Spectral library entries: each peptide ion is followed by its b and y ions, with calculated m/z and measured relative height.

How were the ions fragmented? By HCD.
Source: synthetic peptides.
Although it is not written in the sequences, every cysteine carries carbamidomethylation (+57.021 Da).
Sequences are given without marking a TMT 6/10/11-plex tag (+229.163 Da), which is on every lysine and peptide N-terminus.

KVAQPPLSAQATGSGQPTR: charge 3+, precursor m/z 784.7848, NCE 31
(343.752,20) b2++
(373.219,50) y3
(379.270,120) b3++
(443.300,850) b4++
(491.826,230) b5++
(540.352,20) b6++
(558.299,20) y5
(596.895,220) b7++
(640.411,210) b8++
(645.331,40) y6
(675.929,160) b9++
(685.855,40) y14++
(686.497,10) b2
(702.353,110) y7
(734.381,1000) y15++
(739.958,210) b10++
(757.534,80) b3
(775.477,170) b11++
(803.401,190) y8
(826.001,60) b12++
(874.438,220) y9
(885.592,500) b4
(990.568,60) b16++
(1002.496,130) y10
(1073.533,110) y11
(1160.565,180) y12
(1192.782,20) b7
(1273.650,40) y13
(1279.814,20) b8
(1370.702,150) y14
(1467.755,220) y15

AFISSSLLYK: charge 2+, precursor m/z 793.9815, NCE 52
(301.207,1000) b1
(376.276,120) y1
(448.276,430) b2
(539.339,50) y2
(561.360,100) b3
(648.392,70) b4
(652.423,10) y3
(735.424,40) b5
(822.456,30) b6

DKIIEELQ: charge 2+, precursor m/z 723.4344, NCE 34
(147.076,150) y1
(260.160,70) y2
(345.197,80) b1
(464.815,180) b4++
(529.337,320) b5++
(593.858,1000) b6++
(650.400,420) b7++
(702.455,30) b2
(815.539,40) b3
(928.623,30) b4
(1057.666,50) b5
(1101.672,20) y7
(1186.708,70) b6
(1299.792,20) b7

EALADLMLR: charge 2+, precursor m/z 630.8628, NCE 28
(175.119,310) y1
(288.203,30) y2
(359.213,170) b1
(419.243,20) y3
(430.250,70) b2
(532.328,1000) y4
(543.334,80) b3
(614.371,70) b4
(647.354,30) y5
(718.392,40) y6
(729.398,860) b5
(831.476,50) y7
(842.482,120) b6
(902.513,80) y8
(973.523,120) b7
(1086.607,80) b8

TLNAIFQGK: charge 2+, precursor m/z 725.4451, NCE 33
(331.218,990) b1
(354.716,10) y4++
(376.276,350) y1
(433.297,960) y2
(444.302,630) b2
(558.345,580) b3
(561.356,530) y3
(629.382,750) b4
(708.424,1000) y4
(742.466,680) b5
(821.508,300) y5
(889.534,200) b6
(892.545,200) y6
(1006.588,250) y7
(1017.593,170) b7
(1074.615,40) b8
(1119.672,160) y8

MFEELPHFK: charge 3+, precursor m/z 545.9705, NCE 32
(330.705,440) y3++
(361.211,60) b1
(376.276,310) y1
(379.232,700) y4++
(435.774,70) y5++
(500.295,30) y6++
(508.279,70) b2
(523.344,910) y2
(557.284,150) b7++
(630.818,20) b8++
(637.322,220) b3
(660.403,350) y3
(757.456,340) y4
(766.364,1000) b4
(870.540,10) y5
(879.448,750) b5
(976.501,20) b6

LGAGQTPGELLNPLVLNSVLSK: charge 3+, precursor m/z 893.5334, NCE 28
(376.276,630) y1
(463.308,970) y2
(576.392,1000) y3
(649.916,340) y10++
(656.393,190) b5
(675.460,450) y4
(706.937,50) y11++
(757.441,940) b6
(762.492,380) y5
(876.535,760) y6
(911.515,40) b8
(989.619,600) y7
(1040.557,350) b9
(1088.688,230) y8
(1153.641,320) b10
(1266.725,460) b11
(1298.824,370) y10
(1380.768,930) b12
(1412.867,130) y11
(1590.905,40) b14
(1689.974,50) b15

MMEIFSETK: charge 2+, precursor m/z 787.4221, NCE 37
(361.211,550) b1
(376.276,300) y1
(477.323,390) y2
(492.251,320) b2
(606.366,160) y3
(621.294,1000) b3
(693.398,380) y4
(734.378,490) b4
(840.466,440) y5
(881.446,270) b5
(953.551,220) y6
(968.478,140) b6
(1082.593,140) y7
(1097.521,150) b7
(1198.569,60) b8
(1213.634,190) y8

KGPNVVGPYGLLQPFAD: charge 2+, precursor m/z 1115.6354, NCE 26
(352.150,20) y3
(449.203,350) y4
(577.262,70) y5
(587.428,30) b1
(685.913,20) b9++
(690.346,10) y6
(714.424,40) b10++
(770.966,130) b11++
(827.508,220) b12++
(860.451,10) y8
(891.538,1000) b13++
(954.614,30) b5
(1013.598,90) b15++
(1049.117,130) b16++
(1053.682,110) b6
(1110.703,30) b7
(1120.567,10) y10
(1177.589,40) y11
(1370.820,20) b9
(1540.925,20) b11
(1654.009,40) b12
(1782.068,60) b13

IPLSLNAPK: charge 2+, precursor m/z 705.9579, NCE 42
(343.254,670) b1
(376.276,170) y1
(386.250,10) y5++
(440.307,40) b2
(473.328,1000) y2
(544.366,210) y3
(553.391,60) b3
(640.423,70) b4
(658.409,140) y4
(753.507,30) b5
(771.493,60) y5
(858.525,90) y6
(867.550,60) b6
(938.587,30) b7
(971.609,20) y7
(1068.661,170) y8

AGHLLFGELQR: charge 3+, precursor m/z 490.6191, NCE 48
(120.081,250) Imm-F
(175.119,260) y1
(248.147,320) b3++
(301.207,290) b1
(303.178,50) y2
(304.690,40) b4++
(358.229,1000) b2
(416.262,90) y3
(495.288,730) b3
(545.304,10) y4
(602.326,90) y5
(608.372,30) b4
(749.394,90) y6
(862.478,30) y7

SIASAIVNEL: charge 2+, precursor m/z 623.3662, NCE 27
(132.102,20) y1
(261.145,70) y2
(375.187,170) y3
(430.286,20) b2
(474.256,70) y4
(501.323,50) b3
(587.340,10) y5
(588.355,60) b4
(659.393,510) b5
(772.477,1000) b6
(871.545,580) b7
(985.588,160) b8
(1114.631,20) b9

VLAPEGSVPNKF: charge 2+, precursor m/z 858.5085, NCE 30
(329.239,600) b1
(442.323,670) b2
(513.360,1000) b3
(523.344,70) y2
(602.332,40) y9++
(610.413,10) b4
(637.387,20) y3
(637.851,10) y10++
(734.440,760) y4
(739.455,80) b5
(775.969,100) b11++
(796.477,30) b6
(833.508,50) y5
(883.509,100) b7
(920.540,30) y6
(977.562,80) y7
(982.577,130) b8
(1106.604,20) y8
(1203.657,340) y9
(1274.694,90) y10
(1387.778,70) y11